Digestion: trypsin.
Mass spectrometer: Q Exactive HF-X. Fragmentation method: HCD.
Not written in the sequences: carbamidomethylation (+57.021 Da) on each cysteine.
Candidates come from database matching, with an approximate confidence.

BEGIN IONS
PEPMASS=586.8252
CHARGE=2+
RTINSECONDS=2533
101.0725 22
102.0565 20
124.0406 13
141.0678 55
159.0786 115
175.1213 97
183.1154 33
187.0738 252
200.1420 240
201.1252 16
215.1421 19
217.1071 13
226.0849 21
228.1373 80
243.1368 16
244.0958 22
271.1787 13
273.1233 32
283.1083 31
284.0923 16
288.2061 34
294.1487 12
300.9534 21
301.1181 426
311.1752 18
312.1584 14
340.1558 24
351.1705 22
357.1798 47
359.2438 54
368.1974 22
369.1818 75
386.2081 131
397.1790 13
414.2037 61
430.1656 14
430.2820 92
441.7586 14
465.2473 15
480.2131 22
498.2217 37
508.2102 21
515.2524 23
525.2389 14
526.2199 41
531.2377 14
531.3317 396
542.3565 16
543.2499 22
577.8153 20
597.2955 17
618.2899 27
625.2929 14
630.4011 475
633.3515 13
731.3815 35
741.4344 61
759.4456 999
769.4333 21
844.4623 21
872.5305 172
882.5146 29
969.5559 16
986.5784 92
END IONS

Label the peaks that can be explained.
102.0565	imm. E
159.0786	a2
175.1213	y1
183.1154	internal-VT-H2O
187.0738	b2
200.1420	internal-NI-CO
201.1252	internal-VT
215.1421	internal-IE-CO
226.0849	internal-EN-H2O
228.1373	internal-NI
243.1368	internal-IE
244.0958	internal-EN
271.1787	y2-NH3
273.1233	a3
283.1083	b3-H2O
284.0923	b3-NH3
288.2061	y2
301.1181	b3
357.1798	internal-ENI
359.2438	y3
386.2081	a4
397.1790	b4-NH3
414.2037	b4
430.2820	y4
515.2524	a5
525.2389	b5-H2O
526.2199	b5-NH3
531.3317	y5
543.2499	b5
577.8153	precursor-H2O^2
625.2929	b6-NH3
630.4011	y6
741.4344	y7-H2O
759.4456	y7
872.5305	y8
969.5559	y9-NH3
986.5784	y9

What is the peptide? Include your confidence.
GENIEVTAAIR (99%)

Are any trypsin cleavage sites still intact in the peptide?
Missed sites: 0.

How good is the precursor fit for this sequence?
+13.8 ppm, based on a calculated m/z of 586.8171.

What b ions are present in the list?
b2, b3, b4 and b5.

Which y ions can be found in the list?
y1, y2, y3, y4, y5, y6, y7, y8 and y9.